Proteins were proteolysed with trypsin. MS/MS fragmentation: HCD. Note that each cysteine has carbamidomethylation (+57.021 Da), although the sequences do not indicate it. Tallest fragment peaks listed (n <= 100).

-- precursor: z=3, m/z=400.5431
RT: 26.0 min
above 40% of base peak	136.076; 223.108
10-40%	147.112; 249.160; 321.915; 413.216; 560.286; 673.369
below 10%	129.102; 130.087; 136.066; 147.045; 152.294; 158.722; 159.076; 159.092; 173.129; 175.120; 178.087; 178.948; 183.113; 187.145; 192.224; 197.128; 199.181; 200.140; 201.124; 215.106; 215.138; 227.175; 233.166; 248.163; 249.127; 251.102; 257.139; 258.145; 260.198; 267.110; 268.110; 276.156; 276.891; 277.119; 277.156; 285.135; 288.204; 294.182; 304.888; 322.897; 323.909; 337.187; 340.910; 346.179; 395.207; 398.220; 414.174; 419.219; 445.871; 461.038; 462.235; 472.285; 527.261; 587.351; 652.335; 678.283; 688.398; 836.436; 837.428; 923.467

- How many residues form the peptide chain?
  9 residues long.

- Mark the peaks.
  129.102 = y1-H2O, 130.087 = y1-NH3, 136.076 = Y immonium, 147.112 = y1, 173.129 = int(IS-CO), 183.113 = int(IS-H2O), 201.124 = int(IS), 223.108 = int(SY-CO), 249.160 = a2, 251.102 = int(SY), 257.139 = int(FH-CO), 258.145 = y2-H2O, 267.110 = int(HE), 276.156 = y2, 277.156 = b2, 285.135 = int(FH), 337.187 = y5++, 346.179 = b3-H2O, 395.207 = y3-H2O, 398.220 = int(IFH), 413.216 = y3, 462.235 = y7++, 527.261 = b8++, 560.286 = y4, 673.369 = y5, 836.436 = y6, 923.467 = y7

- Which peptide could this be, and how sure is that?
  YISYIFHEK
How sure: 99%
Other possibilities: -

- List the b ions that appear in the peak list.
  b2 and b8.